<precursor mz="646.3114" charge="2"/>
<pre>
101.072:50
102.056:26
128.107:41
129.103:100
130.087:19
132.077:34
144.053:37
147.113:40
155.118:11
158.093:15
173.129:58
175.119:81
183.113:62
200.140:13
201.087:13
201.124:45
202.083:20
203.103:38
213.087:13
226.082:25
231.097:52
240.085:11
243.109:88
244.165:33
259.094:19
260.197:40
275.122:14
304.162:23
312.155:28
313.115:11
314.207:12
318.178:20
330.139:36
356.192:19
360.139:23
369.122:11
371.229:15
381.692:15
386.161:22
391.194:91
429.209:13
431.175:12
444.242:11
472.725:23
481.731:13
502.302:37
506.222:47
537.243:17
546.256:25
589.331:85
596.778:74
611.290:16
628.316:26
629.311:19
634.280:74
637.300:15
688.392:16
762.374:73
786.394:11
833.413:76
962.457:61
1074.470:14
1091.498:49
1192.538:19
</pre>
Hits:
  VTEEAKQDSER [very high, 99%]
Modified residues: none | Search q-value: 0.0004 | From protein: ATP synthase subunit b-delta (atpFH, A0R203) | Taxon: Mycolicibacterium smegmatis
Fragment annotation: {"391.194": "y3", "175.119": "y1", "833.413": "y7", "596.778": "y10++", "634.280": "y5", "762.374": "y6", "183.113": "b2-H2O", "962.457": "y8", "173.129": "a2", "231.097": "TE internal", "101.072": "imm. Q", "1091.498": "y9", "506.222": "y4", "201.124": "b2", "203.103": "TE-CO internal", "312.155": "b3-H2O", "102.056": "imm. E", "546.256": "y9++", "360.139": "TEE internal", "304.162": "y2", "472.725": "y8-H2O++", "1192.538": "y10", "259.094": "EE internal", "537.243": "y9-H2O++", "637.300": "precursor-H2O++", "381.692": "y6++", "158.093": "y1-NH3", "1074.470": "y9-NH3", "201.087": "EA internal", "213.087": "TE-H2O internal", "481.731": "y8++", "200.140": "AK internal", "431.175": "TEEA internal", "786.394": "b7"}

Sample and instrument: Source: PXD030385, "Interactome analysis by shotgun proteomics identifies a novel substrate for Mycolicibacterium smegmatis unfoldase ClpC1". The biological source of the sample is Mycolicibacterium smegmatis MC2 155. Sample details: strain: MC2155; treatment: anti-FLAG co-immunoprecipitation. The digest was prepared with trypsin. Instrument = Q Exactive.